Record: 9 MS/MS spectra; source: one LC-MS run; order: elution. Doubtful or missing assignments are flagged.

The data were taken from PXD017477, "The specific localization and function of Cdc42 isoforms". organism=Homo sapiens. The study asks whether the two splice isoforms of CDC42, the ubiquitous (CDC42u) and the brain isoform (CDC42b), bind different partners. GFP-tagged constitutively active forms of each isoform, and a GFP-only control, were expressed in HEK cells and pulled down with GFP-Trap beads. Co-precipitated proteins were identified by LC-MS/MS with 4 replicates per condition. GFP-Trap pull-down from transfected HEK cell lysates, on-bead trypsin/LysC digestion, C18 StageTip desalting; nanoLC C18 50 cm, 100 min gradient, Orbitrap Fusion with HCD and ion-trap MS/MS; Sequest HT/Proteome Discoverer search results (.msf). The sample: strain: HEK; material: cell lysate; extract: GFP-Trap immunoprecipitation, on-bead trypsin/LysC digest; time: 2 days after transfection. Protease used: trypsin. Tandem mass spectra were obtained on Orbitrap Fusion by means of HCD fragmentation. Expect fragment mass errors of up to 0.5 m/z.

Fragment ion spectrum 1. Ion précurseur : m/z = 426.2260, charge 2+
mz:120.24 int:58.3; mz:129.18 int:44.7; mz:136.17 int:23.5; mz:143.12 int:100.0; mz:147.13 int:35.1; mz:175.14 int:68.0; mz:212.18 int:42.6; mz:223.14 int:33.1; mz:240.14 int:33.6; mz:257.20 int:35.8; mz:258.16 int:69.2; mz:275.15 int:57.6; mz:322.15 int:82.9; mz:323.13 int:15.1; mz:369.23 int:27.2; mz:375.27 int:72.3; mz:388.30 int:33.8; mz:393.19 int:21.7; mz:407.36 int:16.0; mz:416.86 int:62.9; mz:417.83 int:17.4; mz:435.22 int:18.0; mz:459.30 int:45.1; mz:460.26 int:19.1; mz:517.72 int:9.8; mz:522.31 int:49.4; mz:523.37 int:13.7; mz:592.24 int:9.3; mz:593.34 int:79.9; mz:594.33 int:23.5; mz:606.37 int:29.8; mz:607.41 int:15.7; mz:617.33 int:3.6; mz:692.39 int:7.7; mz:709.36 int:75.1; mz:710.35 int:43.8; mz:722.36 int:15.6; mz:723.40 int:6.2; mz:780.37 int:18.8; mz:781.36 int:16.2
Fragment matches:
- 143.12: b2+
- 709.36: y6+
- 120.24: imm(F)
- 275.15: y2+
- 459.30: y4+
- 710.35: y6+ iso1
- 257.20: y2-H2O+
- 147.13: y1+
- 388.30: y3+
- 606.37: y5+
- 393.19: b4+
- 460.26: y4+ iso1
- 780.37: y7+
- 607.41: y5+ iso1
- 692.39: y6-NH3+
Putative peptide: AACFAIQK
Confidence: probable
From protein: Serine palmitoyltransferase 1 (SPTLC1, O15269); Position in protein: 190-197

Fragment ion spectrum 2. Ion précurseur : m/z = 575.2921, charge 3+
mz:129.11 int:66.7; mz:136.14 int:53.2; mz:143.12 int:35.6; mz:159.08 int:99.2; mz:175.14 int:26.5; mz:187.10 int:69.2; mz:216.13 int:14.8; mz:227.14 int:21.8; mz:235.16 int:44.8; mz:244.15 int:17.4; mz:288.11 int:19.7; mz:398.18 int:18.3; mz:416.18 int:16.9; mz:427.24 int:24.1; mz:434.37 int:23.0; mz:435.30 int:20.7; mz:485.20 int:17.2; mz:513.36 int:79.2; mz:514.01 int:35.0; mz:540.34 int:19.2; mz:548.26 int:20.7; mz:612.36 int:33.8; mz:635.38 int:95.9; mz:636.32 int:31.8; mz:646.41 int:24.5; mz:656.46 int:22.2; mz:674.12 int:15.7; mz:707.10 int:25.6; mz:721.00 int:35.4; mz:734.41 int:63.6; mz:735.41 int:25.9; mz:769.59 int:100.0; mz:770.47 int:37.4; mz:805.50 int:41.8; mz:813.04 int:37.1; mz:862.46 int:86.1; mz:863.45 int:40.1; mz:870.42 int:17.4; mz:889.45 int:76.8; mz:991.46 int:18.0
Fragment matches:
- 769.59: y13++
- 159.08: a2+
- 513.36: y13+++
- 187.10: b2+
- 129.11: y1-H2O+
- 813.04: y14++
- 721.00: y12++
- 656.46: y11++ or b12-H2O++
- 870.42: y7+
Putative peptide: VSPEEAIKCEDKFTK
Confidence: probable
From protein: Eukaryotic translation initiation factor 2 subunit 1 (EIF2S1, P05198); Position in protein: 90-104

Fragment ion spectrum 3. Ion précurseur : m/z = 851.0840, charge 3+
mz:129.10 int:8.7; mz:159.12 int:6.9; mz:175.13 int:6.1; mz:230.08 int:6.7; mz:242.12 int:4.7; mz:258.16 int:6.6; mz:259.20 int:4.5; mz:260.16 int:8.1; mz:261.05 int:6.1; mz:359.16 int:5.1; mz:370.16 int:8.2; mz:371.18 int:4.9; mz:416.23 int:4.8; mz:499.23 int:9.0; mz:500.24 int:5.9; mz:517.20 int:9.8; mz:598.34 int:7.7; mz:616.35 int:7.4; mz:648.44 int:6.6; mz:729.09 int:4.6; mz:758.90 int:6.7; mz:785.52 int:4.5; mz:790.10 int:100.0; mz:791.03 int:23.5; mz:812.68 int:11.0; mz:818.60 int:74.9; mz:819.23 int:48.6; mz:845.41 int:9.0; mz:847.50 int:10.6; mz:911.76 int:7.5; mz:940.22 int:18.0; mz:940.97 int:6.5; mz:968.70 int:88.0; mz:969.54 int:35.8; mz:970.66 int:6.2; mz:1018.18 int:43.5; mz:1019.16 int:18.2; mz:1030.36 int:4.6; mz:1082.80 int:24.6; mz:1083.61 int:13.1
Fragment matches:
- 790.10: y15++
- 968.70: y19++
- 1018.18: y20++
- 1082.80: y21++
- 940.22: y18++
- 847.50: y16++
- 517.20: b5+
- 499.23: b5-H2O+ or y9++
- 845.41: precursor-H2O+++
- 370.16: b4-H2O+
- 260.16: b3+
- 598.34: b6-H2O+
- 911.76: y17++
- 616.35: b6+
- 159.12: b2+
- 648.44: y12++
- 175.13: y1+
- 416.23: y4+
- 242.12: b3-H2O+
Putative peptide: TGTQEVGGQDPGEAVQPCRQPLGAR
Confidence: probable
From protein: Opioid growth factor receptor (OGFR, Q9NZT2); Position in protein: 426-450

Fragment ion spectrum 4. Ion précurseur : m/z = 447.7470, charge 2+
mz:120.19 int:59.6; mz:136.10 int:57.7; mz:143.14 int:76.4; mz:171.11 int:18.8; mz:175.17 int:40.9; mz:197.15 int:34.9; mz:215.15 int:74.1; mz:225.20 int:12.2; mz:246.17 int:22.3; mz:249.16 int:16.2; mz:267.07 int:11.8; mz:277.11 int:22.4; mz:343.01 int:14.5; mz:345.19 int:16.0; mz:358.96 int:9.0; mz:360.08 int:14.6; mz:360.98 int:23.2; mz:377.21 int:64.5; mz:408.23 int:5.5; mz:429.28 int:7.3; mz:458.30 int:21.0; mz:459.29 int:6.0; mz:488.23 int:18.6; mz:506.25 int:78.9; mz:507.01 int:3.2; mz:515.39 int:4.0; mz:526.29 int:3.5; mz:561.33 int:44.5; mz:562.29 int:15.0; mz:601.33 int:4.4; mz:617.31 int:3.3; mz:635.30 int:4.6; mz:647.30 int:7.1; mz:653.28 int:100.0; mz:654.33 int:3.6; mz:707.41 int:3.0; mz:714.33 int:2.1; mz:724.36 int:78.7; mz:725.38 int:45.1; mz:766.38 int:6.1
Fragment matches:
- 724.36: y6+
- 143.14: a2+
- 215.15: y2-NH3+
- 136.10: imm(Y)
- 725.38: y6+ iso1
- 561.33: y5+
- 175.17: y1+
- 458.30: y4+
- 171.11: b2+
- 345.19: y3+
- 562.29: y5+ iso1
- 459.29: y4+ iso1
- 635.30: a6+
- 707.41: y6-NH3+
Putative peptide: AVYCIIGR
Confidence: probable
From protein: Nuclear pore complex protein Nup93 (NUP93, Q8N1F7); Position in protein: 389-396

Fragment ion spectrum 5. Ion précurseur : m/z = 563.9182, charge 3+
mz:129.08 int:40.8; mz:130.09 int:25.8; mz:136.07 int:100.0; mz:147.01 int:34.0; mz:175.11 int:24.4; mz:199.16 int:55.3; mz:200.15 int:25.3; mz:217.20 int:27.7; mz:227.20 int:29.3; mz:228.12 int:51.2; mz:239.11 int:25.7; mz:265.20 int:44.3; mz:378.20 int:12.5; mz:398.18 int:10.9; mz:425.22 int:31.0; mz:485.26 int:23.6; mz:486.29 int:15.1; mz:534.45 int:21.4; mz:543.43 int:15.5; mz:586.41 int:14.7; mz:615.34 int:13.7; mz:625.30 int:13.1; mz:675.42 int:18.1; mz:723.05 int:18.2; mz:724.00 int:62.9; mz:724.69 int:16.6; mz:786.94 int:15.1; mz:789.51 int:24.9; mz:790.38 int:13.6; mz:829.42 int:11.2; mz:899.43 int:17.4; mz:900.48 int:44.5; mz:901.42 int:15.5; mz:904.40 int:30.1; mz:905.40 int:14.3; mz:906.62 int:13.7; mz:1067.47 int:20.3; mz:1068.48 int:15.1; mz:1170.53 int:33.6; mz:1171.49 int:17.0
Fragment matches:
- 136.07: imm(Y)
- 228.12: b2+
- 129.08: y1-H2O+
- 147.01: y1+
- 1170.53: y9+
- 425.22: y3+
- 904.40: y7+
- 789.51: y6+
- 534.45: y8++
- 1067.47: y8+
- 675.42: y5+
- 1171.49: y9+ iso1
- 786.94: y12-H2O++
- 1068.48: y8+ iso1
- 905.40: y7+ iso1
- 790.38: y6+ iso1
Putative peptide: VQEYCYDNIHFMK
Confidence: probable
From protein: eIF5-mimic protein 1 (BZW2, Q9Y6E2); Position in protein: 346-358

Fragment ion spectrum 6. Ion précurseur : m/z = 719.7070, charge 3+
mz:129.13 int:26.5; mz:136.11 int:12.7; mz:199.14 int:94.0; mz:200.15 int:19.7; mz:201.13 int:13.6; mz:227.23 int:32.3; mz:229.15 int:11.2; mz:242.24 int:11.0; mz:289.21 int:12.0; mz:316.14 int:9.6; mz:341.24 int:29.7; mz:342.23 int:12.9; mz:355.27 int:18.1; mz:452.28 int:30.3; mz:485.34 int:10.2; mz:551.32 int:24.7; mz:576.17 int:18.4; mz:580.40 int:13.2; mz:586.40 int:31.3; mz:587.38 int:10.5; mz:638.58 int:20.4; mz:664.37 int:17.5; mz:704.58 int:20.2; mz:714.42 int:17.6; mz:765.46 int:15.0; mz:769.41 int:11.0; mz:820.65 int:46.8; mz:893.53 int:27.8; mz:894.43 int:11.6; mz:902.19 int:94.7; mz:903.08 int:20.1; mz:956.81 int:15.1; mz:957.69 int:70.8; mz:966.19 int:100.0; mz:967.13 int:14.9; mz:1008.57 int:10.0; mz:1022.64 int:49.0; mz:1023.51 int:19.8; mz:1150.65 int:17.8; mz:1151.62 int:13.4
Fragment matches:
- 966.19: y18++
- 902.19: y17++
- 199.14: a2+
- 1022.64: y19++ or y10+
- 820.65: y16++
- 227.23: b2+
- 452.28: y4+
- 893.53: y9+
- 551.32: y5+
- 704.58: y14++
- 576.17: y11++
- 355.27: b3+
- 1150.65: y11+
- 664.37: y6+
- 765.46: y7+
- 1151.62: y11+ iso1
- 136.11: imm(Y)
- 289.21: y3+
- 894.43: y9+ iso1
Putative peptide: LLQYCETGVKEGATLVYGGR
Confidence: probable
From protein: Mitochondrial 10-formyltetrahydrofolate dehydrogenase (ALDH1L2, Q3SY69); Position in protein: 779-798

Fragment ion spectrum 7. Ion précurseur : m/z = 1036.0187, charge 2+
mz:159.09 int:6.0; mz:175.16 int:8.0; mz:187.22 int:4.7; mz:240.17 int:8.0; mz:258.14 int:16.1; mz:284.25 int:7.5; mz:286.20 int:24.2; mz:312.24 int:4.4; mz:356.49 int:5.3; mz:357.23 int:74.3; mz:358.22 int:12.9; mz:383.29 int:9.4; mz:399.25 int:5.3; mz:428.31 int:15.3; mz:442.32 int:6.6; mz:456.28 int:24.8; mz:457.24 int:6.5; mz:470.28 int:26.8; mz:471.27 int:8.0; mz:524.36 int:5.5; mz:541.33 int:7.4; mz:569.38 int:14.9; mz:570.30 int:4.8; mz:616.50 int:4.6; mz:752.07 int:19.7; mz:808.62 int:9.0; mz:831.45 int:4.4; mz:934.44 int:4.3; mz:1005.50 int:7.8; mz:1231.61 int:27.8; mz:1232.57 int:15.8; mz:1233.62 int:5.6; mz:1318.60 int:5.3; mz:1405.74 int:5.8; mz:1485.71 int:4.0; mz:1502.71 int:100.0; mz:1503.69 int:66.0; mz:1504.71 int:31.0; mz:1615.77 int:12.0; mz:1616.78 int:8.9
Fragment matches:
- 1502.71: y15+
- 357.23: b3+
- 1503.69: y15+ iso1
- 1231.61: y12+
- 456.28: b4+
- 286.20: b2+
- 752.07: y15++
- 258.14: a2+
- 1232.57: y12+ iso1
- 428.31: a4+
- 569.38: b5+
- 358.22: b3+ iso1
- 1615.77: y16+
- 808.62: y16++
- 1616.78: y16+ iso1
- 175.16: y1+
- 1005.50: y10+
- 541.33: a5+
- 457.24: b4+ iso1
- 159.09: imm(W)
- 1405.74: y14+
- 1318.60: y13+
- 570.30: b5+ iso1
- 616.50: y12++
- 831.45: y8+
- 934.44: y9+
- 1485.71: y15-NH3+
Putative peptide: VWAVLPSSPEACGAASLQER
Confidence: probable
From protein: Iron-sulfur cluster assembly factor IBA57, mitochondrial (IBA57, Q5T440); Position in protein: 159-178

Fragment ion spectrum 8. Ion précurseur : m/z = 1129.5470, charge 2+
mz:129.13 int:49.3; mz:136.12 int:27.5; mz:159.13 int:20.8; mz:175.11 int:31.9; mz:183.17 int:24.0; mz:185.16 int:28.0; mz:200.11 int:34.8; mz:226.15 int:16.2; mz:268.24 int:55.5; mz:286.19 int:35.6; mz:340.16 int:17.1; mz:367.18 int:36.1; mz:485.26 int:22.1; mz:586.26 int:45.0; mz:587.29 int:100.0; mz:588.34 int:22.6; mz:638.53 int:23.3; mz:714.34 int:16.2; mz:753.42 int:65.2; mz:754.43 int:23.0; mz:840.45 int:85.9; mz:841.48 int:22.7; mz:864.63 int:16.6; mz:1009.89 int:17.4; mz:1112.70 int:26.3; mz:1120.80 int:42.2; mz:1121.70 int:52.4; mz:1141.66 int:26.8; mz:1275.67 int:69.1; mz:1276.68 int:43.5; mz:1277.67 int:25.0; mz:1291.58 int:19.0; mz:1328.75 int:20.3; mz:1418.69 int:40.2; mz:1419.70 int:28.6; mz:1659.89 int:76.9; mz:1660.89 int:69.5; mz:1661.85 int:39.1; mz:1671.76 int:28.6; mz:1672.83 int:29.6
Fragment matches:
- 587.29: b5+
- 840.45: y7+
- 1120.80: precursor-H2O++
- 1418.69: b13+
- 175.11: y1+
- 1672.83: y15+ iso1
- 1419.70: b13+ iso1
- 1671.76: y15+
- 1141.66: y10+
- 841.48: y7+ iso1
- 588.34: b5+ iso1
- 159.13: a2+
Putative peptide: SVREDGVFNISVDNTCSLFR
Confidence: uncertain

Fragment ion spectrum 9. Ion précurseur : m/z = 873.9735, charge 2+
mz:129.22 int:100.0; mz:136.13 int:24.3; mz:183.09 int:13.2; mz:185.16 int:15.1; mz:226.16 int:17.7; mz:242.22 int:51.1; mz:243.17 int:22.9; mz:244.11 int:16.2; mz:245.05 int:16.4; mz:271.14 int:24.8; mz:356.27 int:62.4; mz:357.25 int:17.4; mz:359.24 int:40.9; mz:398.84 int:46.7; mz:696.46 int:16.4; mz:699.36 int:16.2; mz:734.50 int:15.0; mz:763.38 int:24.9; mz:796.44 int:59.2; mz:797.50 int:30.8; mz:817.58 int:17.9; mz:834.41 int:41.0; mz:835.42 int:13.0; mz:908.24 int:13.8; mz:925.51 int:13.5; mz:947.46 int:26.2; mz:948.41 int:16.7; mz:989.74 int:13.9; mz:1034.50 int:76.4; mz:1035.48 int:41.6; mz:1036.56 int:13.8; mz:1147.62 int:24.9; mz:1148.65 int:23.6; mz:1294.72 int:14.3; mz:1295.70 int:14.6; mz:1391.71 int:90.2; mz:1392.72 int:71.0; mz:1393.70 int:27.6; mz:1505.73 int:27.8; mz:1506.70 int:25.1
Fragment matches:
- 1391.71: y13+
- 1034.50: y10+
- 1392.72: y13+ iso1
- 356.27: b3+
- 242.22: b2+
- 1035.48: y10+ iso1
- 834.41: y8+
- 359.24: y3+
- 1505.73: y14+
- 947.46: y9+
- 1506.70: y14+ iso1
- 763.38: y7+
- 1147.62: y11+
- 817.58: y15++
- 357.25: b3+ iso1
- 948.41: y9+ iso1
- 696.46: b6-NH3+
- 245.05: y2-NH3+
- 1295.70: y12+ iso1
- 1294.72: y12+
- 835.42: y8+ iso1
Putative peptide: IKNPFLSLAACVMPSR
Confidence: probable
From protein: Stalled ribosome sensor GCN1 (GCN1, Q92616); Position in protein: 897-912